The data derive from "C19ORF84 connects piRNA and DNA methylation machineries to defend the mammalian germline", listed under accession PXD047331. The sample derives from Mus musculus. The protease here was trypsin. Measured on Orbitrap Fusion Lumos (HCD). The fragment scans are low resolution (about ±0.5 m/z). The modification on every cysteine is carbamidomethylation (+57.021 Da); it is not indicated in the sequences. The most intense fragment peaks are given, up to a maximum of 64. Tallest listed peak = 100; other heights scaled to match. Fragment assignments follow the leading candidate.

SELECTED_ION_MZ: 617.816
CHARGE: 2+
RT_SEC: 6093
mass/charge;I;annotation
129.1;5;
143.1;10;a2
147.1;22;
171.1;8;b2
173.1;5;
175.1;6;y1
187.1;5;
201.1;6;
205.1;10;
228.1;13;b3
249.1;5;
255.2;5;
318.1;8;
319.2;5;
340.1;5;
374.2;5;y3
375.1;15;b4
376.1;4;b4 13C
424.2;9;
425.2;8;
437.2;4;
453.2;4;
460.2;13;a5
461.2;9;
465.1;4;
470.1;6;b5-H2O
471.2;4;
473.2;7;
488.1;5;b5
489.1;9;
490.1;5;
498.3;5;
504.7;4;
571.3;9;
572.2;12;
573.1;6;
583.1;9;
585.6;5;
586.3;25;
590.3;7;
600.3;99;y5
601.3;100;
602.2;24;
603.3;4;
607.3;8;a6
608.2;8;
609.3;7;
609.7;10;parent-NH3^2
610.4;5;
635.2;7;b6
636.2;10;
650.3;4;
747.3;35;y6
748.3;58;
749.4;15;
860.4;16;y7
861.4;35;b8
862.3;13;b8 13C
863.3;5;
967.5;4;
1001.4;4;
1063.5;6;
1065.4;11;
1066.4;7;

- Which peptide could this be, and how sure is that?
  * GLGM(+15.99)LFPEAQR [0.99]

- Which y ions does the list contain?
  y1, y3, y5, y6 and y7.

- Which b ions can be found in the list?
  b2, b3, b4, b5, b6 and b8.